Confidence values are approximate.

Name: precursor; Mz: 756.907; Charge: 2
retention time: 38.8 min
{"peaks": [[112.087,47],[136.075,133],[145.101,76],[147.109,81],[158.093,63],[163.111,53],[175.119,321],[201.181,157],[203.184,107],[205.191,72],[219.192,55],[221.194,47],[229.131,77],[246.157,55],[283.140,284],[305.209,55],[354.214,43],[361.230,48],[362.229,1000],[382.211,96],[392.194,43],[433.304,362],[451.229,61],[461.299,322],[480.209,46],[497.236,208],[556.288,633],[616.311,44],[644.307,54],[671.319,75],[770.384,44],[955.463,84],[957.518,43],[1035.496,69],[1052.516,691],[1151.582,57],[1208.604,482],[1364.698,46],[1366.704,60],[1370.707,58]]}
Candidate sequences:
1. [iTRAQ8plex]-GVPGQVDFYAR	99%
Mods: an iTRAQ 8-plex tag on the N-terminus
Chemical formula: C62[13C]7H105N18[15N]O19
Backbone bonds with an ion: 8 of 10
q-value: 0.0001
Peaks accounted for: 362.23 [b1], 1052.52 [y9], 556.29 [y4], 433.30 [a2], 461.30 [b2], 175.12 [y1], 283.14 [int(PGQ)], 497.24 [int(PGQVD)], 136.08 [imm. Y], 382.21 [int(VPGQ)], 955.46 [y8], 229.13 [y2-NH3], 671.32 [y5], 1035.50 [y9-NH3], 158.09 [y1-NH3], 1151.58 [y10], 246.16 [y2], 644.31 [int(PGQVDF)], 112.09 [imm. R-NH3], 770.38 [y6], 392.19 [y3-NH3]

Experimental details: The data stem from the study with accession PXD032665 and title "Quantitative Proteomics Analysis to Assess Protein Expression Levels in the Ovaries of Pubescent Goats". Source species: Capra hircus. Sample details: strain: Anhui white goat; material: ovary; itraq mix: prepubertal and pubertal ovaries. The digest was prepared with trypsin. Measured on Q Exactive HF.